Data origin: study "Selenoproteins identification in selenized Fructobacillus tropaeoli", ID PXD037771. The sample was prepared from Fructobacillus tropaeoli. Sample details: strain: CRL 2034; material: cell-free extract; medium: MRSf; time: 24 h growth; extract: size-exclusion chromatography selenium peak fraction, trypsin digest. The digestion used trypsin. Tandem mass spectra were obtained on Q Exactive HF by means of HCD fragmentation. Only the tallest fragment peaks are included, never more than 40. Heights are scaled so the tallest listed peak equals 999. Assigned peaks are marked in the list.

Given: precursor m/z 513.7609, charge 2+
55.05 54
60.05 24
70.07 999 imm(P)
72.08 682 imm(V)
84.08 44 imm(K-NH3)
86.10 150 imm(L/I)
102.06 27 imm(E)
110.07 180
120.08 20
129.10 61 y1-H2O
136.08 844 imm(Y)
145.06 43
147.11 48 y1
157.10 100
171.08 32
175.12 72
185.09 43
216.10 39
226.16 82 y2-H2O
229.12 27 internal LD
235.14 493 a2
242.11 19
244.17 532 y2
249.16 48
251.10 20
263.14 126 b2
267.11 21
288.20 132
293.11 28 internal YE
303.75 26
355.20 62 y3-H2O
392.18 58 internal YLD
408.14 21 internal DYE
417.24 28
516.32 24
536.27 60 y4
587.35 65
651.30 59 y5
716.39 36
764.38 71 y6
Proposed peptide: VYLDYEPK - 99%
Calculated monoisotopic mass: 1025.5070 Da
Matched intensity: 81%
Bond coverage: 5 of 7
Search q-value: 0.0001
Precursor neutral mass: 1025.507 Da